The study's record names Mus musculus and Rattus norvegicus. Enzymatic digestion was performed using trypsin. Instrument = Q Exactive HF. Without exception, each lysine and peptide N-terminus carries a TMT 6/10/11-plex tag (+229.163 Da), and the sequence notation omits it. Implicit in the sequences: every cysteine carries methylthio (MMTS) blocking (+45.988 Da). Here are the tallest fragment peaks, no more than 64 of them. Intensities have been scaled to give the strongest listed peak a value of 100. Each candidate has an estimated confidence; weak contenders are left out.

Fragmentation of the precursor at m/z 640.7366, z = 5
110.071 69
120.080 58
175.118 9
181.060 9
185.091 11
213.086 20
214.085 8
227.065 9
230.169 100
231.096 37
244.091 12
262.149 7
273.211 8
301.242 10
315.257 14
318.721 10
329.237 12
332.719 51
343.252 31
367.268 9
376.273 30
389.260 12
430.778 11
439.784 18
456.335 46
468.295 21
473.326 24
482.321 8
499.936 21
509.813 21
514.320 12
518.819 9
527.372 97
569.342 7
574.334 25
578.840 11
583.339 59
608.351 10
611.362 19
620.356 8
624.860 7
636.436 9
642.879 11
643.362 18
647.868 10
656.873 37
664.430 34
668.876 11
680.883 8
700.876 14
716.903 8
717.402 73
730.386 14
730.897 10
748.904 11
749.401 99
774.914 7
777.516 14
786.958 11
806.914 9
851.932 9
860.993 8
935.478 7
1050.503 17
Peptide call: ILAHLTGTEFM(ox)QDPDEEFM(ox)KK (confidence 99%)
PTMs: oxidation on M11 and oxidation on M19
Elemental formula: C134[13C]12H230N29[15N]3O43S2
Calculated mass: 3198.6550 Da
Explained intensity: 84%
Bonds covered: 19 of 20
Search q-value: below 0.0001
Order taken from the database: F18-M19
Assigned peaks: 110.071 -> Imm-H | 120.080 -> Imm-F | 185.091 -> DP-CO internal | 213.086 -> DP internal | 230.169 -> tag ion | 231.096 -> TE internal | 244.091 -> QD internal | 315.257 -> a1 | 332.719 -> b4++ | 343.252 -> b1 | 367.268 -> y2++ | 376.273 -> y1 | 389.260 -> b5++ | 430.778 -> b6-H2O++ | 439.784 -> b6++ | 456.335 -> b2 | 468.295 -> b7++ | 482.321 -> y4-CH4SO++ | 499.936 -> y8+++ | 509.813 -> b8-H2O++ | 514.320 -> y4++ | 518.819 -> b8++ | 527.372 -> b3 | 574.334 -> b9-H2O++ | 578.840 -> y5++ | 583.339 -> b9++ | 611.362 -> y6-CH4SO++ | 636.436 -> a4 | 643.362 -> y6++ | 647.868 -> b10-H2O++ | 656.873 -> b10++ | 664.430 -> b4 | 668.876 -> y7-CH4SO++ | 700.876 -> y7++ | 717.402 -> y8-CH4SO++ | 730.386 -> b11++ | 749.401 -> y8++ | 774.914 -> y9-CH4SO++ | 777.516 -> b5 | 806.914 -> y9++ | 851.932 -> b13++